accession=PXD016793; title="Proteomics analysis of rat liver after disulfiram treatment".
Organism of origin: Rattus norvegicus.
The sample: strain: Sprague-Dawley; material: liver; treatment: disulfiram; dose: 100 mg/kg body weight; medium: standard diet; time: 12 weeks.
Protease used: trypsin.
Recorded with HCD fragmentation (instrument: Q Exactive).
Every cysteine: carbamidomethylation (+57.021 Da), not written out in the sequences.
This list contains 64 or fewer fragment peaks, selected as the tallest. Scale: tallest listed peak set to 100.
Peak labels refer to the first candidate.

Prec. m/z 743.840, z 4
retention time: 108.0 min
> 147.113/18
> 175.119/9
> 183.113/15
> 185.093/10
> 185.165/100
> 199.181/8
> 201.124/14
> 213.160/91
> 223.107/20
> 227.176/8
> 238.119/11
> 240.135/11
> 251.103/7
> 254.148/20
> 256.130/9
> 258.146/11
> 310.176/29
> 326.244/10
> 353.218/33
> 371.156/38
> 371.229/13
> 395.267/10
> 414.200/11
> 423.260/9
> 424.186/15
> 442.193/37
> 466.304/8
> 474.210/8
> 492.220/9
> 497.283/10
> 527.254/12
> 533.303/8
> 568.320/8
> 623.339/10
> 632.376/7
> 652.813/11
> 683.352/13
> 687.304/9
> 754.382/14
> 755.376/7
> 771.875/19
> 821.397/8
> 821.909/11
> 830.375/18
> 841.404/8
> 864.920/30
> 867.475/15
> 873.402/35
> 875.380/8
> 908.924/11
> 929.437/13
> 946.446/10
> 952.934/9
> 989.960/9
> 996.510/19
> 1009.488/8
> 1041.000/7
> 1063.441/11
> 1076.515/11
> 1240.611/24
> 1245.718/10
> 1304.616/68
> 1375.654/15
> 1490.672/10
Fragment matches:
147.113,y1
310.176,y2
423.260,y3
623.339,y5
754.382,y6
867.475,y7
996.510,y8
771.875,y13++
821.397,y14++
864.920,y15++
946.446,y16++
989.960,y17++
492.220,b4-H2O
875.380,b7-H2O
1063.441,b9-H2O
353.218,internal KEI-H2O
371.229,internal KEI
Top candidate: EDKHYGYTSYSVSDSEKEIMAEIYK - 0.90
Modified residues: none
Chemical formula: C131H194N30O47S
Calculated monoisotopic mass: 2971.3433 Da
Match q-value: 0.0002
Neutral mass: 2971.331 Da